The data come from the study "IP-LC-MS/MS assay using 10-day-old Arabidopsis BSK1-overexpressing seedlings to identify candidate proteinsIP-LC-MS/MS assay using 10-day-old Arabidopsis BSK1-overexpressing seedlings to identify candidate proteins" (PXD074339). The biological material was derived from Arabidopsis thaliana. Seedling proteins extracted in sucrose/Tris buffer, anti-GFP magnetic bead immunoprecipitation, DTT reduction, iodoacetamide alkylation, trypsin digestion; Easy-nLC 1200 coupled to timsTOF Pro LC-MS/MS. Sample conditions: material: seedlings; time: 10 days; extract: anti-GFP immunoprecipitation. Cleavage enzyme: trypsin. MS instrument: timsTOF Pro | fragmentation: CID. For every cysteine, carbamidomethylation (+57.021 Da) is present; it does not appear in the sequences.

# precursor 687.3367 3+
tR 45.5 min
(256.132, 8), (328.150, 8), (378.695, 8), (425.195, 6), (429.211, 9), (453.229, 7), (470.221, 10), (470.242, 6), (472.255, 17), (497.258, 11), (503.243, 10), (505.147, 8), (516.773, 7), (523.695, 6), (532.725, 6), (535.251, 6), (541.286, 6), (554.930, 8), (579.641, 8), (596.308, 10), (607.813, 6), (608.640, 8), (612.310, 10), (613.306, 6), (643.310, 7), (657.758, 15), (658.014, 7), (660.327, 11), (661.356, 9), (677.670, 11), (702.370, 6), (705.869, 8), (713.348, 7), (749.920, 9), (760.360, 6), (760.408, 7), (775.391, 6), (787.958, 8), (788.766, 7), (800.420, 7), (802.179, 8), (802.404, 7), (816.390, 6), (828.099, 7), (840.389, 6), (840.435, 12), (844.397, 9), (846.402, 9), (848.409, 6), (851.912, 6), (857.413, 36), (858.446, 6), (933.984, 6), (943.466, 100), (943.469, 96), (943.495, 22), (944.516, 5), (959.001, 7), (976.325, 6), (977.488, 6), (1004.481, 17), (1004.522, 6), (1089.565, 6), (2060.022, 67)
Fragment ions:
497.258 y4
660.327 y5 +Y
846.402 y6 +W
943.466 y7 +P
470.221 b5
612.310 b7 +AA
713.348 b8 +T
857.413 b10 +SG
1004.481 b11 +F
643.310 y5-NH3
2060.022 parent
Best candidate: PPSTSAATSGFIPWYHANR
How sure: confident
Mods: none | Error: -1.4 ppm | Intensity explained: 36% | Bond coverage: 9 of 18 | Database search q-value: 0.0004 | Peptide ends: one end was not made by the enzyme